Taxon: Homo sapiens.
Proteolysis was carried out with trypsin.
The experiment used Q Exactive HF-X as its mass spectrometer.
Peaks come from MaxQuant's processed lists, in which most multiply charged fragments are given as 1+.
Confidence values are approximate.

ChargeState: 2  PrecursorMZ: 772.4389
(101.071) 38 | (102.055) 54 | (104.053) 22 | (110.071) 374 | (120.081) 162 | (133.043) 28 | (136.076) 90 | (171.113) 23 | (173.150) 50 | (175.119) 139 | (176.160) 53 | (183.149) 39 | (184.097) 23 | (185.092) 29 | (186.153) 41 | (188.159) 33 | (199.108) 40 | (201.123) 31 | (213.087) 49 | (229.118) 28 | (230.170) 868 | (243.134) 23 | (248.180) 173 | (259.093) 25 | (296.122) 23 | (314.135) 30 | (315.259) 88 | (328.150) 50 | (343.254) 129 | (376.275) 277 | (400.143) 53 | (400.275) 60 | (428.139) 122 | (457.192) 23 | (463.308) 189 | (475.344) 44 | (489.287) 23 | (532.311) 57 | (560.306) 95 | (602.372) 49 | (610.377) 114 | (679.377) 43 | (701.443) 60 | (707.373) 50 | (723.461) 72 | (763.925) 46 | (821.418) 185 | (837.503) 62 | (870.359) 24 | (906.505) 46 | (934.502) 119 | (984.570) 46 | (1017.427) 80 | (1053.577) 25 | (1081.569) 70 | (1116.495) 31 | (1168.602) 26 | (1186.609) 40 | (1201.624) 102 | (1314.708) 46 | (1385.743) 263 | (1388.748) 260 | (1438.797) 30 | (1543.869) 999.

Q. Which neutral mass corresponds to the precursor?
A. Evaluating 2 × (m/z − 1.00728) gives 1542.863 Da.

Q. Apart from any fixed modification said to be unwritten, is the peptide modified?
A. Yes, the peptide is modified: a TMT 6/10/11-plex tag on the N-terminus, carbamidomethylation on C3 and a TMT 6/10/11-plex tag on K9.

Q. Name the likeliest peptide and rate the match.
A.
1) [TMT6plex]-LGC[Carbamidomethyl]FNLFSK[TMT6plex] | 0.99

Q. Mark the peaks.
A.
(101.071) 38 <none> | (102.055) 54 <none> | (104.053) 22 <none> | (110.071) 374 <none> | (120.081) 162 <Imm-F> | (133.043) 28 <Imm-C(cam)> | (136.076) 90 <none> | (171.113) 23 <none> | (173.150) 50 <none> | (175.119) 139 <none> | (176.160) 53 <none> | (183.149) 39 <none> | (184.097) 23 <none> | (185.092) 29 <none> | (186.153) 41 <none> | (188.159) 33 <none> | (199.108) 40 <none> | (201.123) 31 <none> | (213.087) 49 <none> | (229.118) 28 <none> | (230.170) 868 <tag ion> | (243.134) 23 <none> | (248.180) 173 <none> | (259.093) 25 <none> | (296.122) 23 <none> | (314.135) 30 <none> | (315.259) 88 <a1> | (328.150) 50 <none> | (343.254) 129 <b1> | (376.275) 277 <y1> | (400.143) 53 <none> | (400.275) 60 <b2> | (428.139) 122 <none> | (457.192) 23 <none> | (463.308) 189 <y2> | (475.344) 44 <none> | (489.287) 23 <none> | (532.311) 57 <a3> | (560.306) 95 <b3> | (602.372) 49 <none> | (610.377) 114 <y3> | (679.377) 43 <a4> | (701.443) 60 <none> | (707.373) 50 <b4> | (723.461) 72 <y4> | (763.925) 46 <parent-17(2+)> | (821.418) 185 <b5> | (837.503) 62 <y5> | (870.359) 24 <none> | (906.505) 46 <a6> | (934.502) 119 <b6> | (984.570) 46 <y6> | (1017.427) 80 <none> | (1053.577) 25 <a7> | (1081.569) 70 <b7> | (1116.495) 31 <none> | (1168.602) 26 <b8> | (1186.609) 40 <none> | (1201.624) 102 <y8> | (1314.708) 46 <none> | (1385.743) 263 <none> | (1388.748) 260 <none> | (1438.797) 30 <none> | (1543.869) 999 <parent>.

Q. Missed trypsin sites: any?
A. Missed sites: 0.

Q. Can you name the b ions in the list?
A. b1, b2, b3, b4, b5, b6, b7 and b8.

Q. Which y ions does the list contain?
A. y1, y2, y3, y4, y5, y6 and y8.